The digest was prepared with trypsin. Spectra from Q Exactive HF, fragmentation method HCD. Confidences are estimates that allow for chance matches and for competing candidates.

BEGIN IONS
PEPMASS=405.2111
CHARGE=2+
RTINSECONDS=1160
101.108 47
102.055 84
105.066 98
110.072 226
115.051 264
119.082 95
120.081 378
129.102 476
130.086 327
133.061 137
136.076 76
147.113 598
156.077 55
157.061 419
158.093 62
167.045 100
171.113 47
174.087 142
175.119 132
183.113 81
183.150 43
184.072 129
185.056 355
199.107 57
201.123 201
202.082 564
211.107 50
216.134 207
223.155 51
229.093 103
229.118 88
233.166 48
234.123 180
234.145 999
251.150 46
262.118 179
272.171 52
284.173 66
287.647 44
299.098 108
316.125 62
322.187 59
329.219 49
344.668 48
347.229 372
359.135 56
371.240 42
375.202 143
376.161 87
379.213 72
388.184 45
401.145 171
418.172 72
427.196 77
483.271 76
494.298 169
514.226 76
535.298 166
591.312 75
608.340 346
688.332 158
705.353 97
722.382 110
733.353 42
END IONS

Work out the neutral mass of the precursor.
Subtract 1.00728 from the m/z and multiply the result by 2: 808.408 Da.

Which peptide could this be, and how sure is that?
NSGGFLSK
Estimated probability: 99%
Alternatives: nothing close

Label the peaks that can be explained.
  101.108 imm. K
  115.051 internal-GG
  120.081 imm. F
  129.102 y1-H2O+
  130.086 y1-NH3+
  147.113 y1+
  174.087 a2+
  183.113 internal-LS-H2O
  184.072 b2-H2O+
  185.056 b2-NH3+
  201.123 internal-LS
  202.082 b2+
  216.134 y2-H2O+
  234.145 y2+
  262.118 internal-GGF
  299.098 b4-NH3+
  316.125 b4+
  329.219 y3-H2O+
  347.229 y3+
  375.202 internal-GGFL
  494.298 y4+
  591.312 y6-NH3+
  608.340 y6+

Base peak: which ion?
m/z 234.145 represents y2+, namely the last 2 residues (SK), charge 1+.

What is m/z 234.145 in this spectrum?
mz=234.145; ion=y2+; description=the last 2 residues (SK), charge 1+

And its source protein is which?
Extended synaptotagmin-2 (ESYT2, A0FGR8), residues 876 to 883.